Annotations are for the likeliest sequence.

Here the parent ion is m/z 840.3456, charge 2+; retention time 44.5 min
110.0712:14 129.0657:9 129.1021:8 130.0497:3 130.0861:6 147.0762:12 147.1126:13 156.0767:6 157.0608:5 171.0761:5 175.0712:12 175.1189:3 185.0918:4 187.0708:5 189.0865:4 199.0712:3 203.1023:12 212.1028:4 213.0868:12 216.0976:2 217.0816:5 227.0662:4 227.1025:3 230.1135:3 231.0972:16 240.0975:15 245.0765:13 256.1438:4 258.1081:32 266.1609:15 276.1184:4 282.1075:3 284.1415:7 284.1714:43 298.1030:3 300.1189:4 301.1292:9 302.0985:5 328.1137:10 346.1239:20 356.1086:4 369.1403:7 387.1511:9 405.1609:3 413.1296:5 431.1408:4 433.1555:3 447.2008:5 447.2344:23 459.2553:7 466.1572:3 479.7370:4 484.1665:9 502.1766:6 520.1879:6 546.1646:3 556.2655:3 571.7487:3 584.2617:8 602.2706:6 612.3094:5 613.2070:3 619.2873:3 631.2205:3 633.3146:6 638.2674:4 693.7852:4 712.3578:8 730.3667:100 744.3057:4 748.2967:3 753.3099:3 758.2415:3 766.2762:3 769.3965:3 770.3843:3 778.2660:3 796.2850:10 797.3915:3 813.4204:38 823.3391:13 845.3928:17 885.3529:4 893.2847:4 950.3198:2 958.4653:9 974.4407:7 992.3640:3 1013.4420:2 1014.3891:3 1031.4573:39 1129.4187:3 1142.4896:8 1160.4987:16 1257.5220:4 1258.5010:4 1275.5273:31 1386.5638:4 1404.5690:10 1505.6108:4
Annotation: 110.0712 (imm(H)) | 129.1021 (y1-H2O) | 130.0861 (y1-NH3) | 147.0762 (a2) | 147.1126 (y1) | 157.0608 (b2-H2O) | 171.0761 (internal-ST-H2O) | 175.0712 (b2) | 185.0918 (internal-DP-CO) | 187.0708 (internal-EG) | 189.0865 (internal-ST) | 203.1023 (internal-TE-CO) | 213.0868 (internal-DP) | 217.0816 (internal-ED-CO) | 227.0662 (internal-ED-H2O) | 231.0972 (internal-TE) | 245.0765 (internal-ED) | 256.1438 (internal-PW-CO) | 258.1081 (b3-H2O) | 266.1609 (y2-H2O) | 276.1184 (b3) | 284.1415 (internal-PW) | 284.1714 (y2) | 301.1292 (internal-YH) | 302.0985 (internal-DEG) | 328.1137 (internal-TED-H2O) | 346.1239 (internal-TED) | 387.1511 (b4-H2O) | 405.1609 (b4) | 431.1408 (internal-EDEG) | 433.1555 (internal-STED) | 447.2008 (internal-PWY) | 447.2344 (y3) | 502.1766 (b5-H2O) | 520.1879 (b5) | 571.7487 (y9-H2O^2) | 584.2617 (internal-PWYH) | 631.2205 (b6-H2O) | 633.3146 (y4) | 638.2674 (y10^2) | 693.7852 (y11-H2O^2) | 730.3667 (y5) | 744.3057 (y12-H2O^2) | 753.3099 (y12^2) | 845.3928 (y6) | 950.3198 (b9) | 974.4407 (y7) | 1013.4420 (y8-H2O) | 1031.4573 (y8) | 1142.4896 (y9-H2O) | 1160.4987 (y9) | 1257.5220 (y10-H2O) | 1258.5010 (y10-NH3) | 1275.5273 (y10) | 1386.5638 (y11-H2O) | 1404.5690 (y11) | 1505.6108 (y12)
Proposed sequence: SSTEDEGEDPWYHK, 0.99
Elemental formula: C72H98N18O29
Mass error: +1.2 ppm
Intensity explained: 73%
Bond coverage: 12 of 13
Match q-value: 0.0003
From protein: Retinoschisin (RS1, F1MPS1)
Taxon: Bos taurus
Precursor neutral mass: 1678.677 Da
Peptide ends: one end was not made by the enzyme
Stretches of unproven order: none

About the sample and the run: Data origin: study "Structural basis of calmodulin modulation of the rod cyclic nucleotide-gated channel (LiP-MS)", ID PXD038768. The origin of the sample is Bos taurus. Recorded for this sample: material: rod outer segment membranes. Digest: trypsin. Mass spectrometer: Orbitrap Exploris 480. Fragmentation method: HCD.